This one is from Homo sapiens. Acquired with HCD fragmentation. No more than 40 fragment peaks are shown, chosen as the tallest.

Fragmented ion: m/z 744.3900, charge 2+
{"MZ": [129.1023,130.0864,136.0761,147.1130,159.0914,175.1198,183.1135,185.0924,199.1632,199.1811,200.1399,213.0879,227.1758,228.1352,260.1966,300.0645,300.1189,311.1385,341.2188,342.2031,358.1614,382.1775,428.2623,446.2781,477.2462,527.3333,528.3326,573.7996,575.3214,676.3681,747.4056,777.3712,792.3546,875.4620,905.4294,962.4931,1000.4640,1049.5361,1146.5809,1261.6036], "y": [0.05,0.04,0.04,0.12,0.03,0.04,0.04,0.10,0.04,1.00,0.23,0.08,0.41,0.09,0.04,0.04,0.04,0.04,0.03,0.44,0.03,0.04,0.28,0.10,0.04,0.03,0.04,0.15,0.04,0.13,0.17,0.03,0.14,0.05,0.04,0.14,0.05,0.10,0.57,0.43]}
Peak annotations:
- y1, 147.1130
- y2, 260.1966
- y3, 446.2781
- y4, 575.3214
- y5, 676.3681
- y6, 747.4056
- y7, 875.4620
- y8, 962.4931
- y9, 1049.5361
- y10, 1146.5809
- y10++, 573.7996
- y11, 1261.6036
- b2, 227.1758
- b3, 342.2031
- y1-H2O, 129.1023
- y1-NH3, 130.0864
- a2, 199.1811
- internal-PS, 185.0924
- internal-DP, 213.0879
- internal-DPS, 300.1189
- imm W, 159.0914
Top candidate: LIDPSSQATEWLK [99%]
Modified residues: none
Chemical formula: C67H106N16O22
Monoisotopic mass: 1486.7668 Da
Precursor error: -0.9 ppm
Protein's organism: Homo sapiens
Observed mass: 1486.765 Da
Order taken from the database: none